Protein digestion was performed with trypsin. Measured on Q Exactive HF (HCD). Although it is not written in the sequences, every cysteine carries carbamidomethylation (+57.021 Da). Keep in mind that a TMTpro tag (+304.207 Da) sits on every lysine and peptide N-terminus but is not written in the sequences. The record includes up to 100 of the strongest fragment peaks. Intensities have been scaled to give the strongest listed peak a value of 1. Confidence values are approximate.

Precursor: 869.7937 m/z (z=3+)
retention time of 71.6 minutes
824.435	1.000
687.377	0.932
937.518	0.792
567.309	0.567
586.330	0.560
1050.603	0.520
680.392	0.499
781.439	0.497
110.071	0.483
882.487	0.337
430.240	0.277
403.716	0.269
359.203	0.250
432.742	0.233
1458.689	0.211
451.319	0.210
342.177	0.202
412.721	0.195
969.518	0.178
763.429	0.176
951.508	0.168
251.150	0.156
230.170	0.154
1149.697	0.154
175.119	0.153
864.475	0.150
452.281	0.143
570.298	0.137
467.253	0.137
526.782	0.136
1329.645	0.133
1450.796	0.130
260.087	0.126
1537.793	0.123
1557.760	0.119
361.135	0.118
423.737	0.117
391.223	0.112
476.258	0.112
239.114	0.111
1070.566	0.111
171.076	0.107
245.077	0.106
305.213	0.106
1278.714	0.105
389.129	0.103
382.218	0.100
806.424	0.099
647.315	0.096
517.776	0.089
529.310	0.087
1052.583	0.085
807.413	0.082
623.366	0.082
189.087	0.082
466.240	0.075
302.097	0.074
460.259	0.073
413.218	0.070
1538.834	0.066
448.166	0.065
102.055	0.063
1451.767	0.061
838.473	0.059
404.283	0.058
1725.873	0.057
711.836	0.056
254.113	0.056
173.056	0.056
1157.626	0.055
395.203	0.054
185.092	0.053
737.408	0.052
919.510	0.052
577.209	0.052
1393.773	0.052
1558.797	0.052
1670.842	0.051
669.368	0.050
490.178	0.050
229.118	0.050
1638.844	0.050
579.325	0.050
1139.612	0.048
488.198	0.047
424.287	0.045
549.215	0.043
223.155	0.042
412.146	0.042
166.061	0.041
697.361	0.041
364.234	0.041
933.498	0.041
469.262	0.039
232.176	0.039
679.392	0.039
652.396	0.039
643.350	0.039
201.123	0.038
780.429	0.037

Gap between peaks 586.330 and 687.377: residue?
The gap equals 101.047 and corresponds to threonine (T), which has a residue mass of 101.048.

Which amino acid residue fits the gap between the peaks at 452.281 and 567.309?
Delta = 115.028; match: aspartate (D) (residue mass 115.027).

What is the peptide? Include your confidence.
FDLTTSTSGDEVILHTGVAPSR [almost certain]

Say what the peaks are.
102.055	Imm-E
110.071	Imm-H
171.076	int. TS-H2O
173.056	int. GD
175.119	y1
185.092	int. PS
189.087	int. TS
201.123	int. DL-CO
223.155	int. LH-CO
229.118	int. DL
239.114	int. HT
245.077	int. DE
251.150	int. LH
260.087	int. SGD
302.097	int. GDE
305.213	tag ion
342.177	y3-NH3
359.203	y3
361.135	int. TSGD
364.234	int. ILH
389.129	int. SGDE
395.203	int. HTGV
403.716	y8-H2O(2+)
412.721	y8(2+)
413.218	y4-NH3
424.287	a1
430.240	y4
452.281	b1
460.259	y9-H2O(2+)
469.262	y9(2+)
529.310	y5
567.309	b2
586.330	y6
652.396	a3
669.368	y7-H2O
680.392	b3
687.377	y7
763.429	b4-H2O
781.439	b4
806.424	y8-H2O
807.413	y8-NH3
824.435	y8
864.475	b5-H2O
882.487	b5
919.510	y9-H2O
937.518	y9
951.508	b6-H2O
969.518	b6
1050.603	y10
1070.566	b7
1278.714	y12
1329.645	b10
1458.689	b11
1537.793	y15
1557.760	b12
1638.844	y16
1670.842	b13
1725.873	y17

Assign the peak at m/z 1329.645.
m/z 1329.645: b10, the first 10 residues (FDLTTSTSGD), charge 1+.

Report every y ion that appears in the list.
y1, y3, y4, y5, y6, y7, y8, y9, y10, y12, y15, y16 and y17.

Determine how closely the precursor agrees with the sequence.
Calculated m/z: 869.7910; error: +3.1 ppm.

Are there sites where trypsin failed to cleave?
Zero.